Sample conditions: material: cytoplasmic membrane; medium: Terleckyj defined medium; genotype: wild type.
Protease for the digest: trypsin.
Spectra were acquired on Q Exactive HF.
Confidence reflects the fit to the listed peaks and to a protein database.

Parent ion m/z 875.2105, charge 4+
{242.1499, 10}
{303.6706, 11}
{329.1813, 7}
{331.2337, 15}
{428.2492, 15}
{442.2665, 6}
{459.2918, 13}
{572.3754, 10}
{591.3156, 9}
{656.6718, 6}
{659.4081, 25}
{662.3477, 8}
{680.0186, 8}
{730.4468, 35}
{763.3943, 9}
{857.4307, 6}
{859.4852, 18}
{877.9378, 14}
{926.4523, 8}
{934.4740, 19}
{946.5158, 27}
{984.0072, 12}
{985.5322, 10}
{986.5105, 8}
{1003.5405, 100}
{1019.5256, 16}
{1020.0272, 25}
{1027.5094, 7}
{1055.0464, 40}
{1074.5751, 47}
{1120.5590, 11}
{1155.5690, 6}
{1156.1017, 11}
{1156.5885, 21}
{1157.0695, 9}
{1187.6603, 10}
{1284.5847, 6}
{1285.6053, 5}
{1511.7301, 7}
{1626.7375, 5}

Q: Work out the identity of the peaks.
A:
331.2337,y3
459.2918,y4
572.3754,y5
659.4081,y6
730.4468,y7
859.4852,y8
946.5158,y9
1003.5405,y10
1074.5751,y11
1187.6603,y12
329.1813,b3
428.2492,b4
591.3156,b5
662.3477,b6
763.3943,b7
926.4523,b8
1027.5094,b9
1155.5690,b10
1511.7301,b13
877.9378,b15^2+
934.4740,b16^2+
984.0072,b17^2+
1019.5256,b18^2+
680.0186,b18^3+
1055.0464,b19^2+
1120.5590,b20^2+
442.2665,y4-NH3
985.5322,y10-H2O
986.5105,y10-NH3
242.1499,internal LQ
1020.0272,b18^2+ M+1

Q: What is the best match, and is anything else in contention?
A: AEKVYATYTQEQVDKIVAAMALAGSEASLQLAK
ID confidence: confident